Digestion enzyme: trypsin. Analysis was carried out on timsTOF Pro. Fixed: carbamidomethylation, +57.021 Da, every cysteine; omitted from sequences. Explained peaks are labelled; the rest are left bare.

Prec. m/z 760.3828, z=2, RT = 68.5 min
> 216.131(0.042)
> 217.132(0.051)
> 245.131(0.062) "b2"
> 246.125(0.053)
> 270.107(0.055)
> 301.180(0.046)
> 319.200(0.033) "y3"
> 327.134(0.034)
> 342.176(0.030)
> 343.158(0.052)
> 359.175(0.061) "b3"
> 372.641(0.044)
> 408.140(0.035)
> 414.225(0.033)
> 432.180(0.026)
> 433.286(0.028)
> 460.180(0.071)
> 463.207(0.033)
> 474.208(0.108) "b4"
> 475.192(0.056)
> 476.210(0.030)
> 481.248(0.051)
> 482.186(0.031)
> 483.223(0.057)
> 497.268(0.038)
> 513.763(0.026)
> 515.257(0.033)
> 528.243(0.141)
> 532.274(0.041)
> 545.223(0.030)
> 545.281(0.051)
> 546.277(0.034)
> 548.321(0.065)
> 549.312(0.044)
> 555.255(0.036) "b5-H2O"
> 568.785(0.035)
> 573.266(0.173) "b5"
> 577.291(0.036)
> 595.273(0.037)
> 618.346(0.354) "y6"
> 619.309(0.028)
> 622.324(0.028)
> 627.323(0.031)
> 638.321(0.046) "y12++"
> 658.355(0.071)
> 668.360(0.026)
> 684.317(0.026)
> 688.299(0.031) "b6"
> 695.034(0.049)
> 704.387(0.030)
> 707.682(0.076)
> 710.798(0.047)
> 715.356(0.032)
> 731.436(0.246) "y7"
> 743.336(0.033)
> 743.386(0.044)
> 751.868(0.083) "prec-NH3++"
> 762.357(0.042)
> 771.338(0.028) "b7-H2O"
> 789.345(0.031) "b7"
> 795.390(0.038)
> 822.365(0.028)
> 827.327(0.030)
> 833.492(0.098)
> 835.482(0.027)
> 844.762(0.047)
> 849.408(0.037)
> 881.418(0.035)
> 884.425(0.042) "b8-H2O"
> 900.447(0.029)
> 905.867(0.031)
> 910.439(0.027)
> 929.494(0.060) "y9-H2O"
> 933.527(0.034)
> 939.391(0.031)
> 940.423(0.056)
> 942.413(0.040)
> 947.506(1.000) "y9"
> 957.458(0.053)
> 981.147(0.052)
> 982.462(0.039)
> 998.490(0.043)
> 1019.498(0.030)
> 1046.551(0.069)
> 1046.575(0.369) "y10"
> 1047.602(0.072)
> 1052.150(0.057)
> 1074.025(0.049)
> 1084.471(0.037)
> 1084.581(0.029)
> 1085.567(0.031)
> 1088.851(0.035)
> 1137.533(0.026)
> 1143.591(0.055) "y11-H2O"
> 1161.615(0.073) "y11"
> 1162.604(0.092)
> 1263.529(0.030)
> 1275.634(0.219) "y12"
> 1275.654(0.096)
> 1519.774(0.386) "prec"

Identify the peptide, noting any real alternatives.
MLNDVDTIADLTAK
Est. probability: 99%

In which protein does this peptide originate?
KpsF/GutQ family protein (Fjoh_0282, A5FNA5), residues 254 to 267.

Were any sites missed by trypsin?
Missed sites: 0.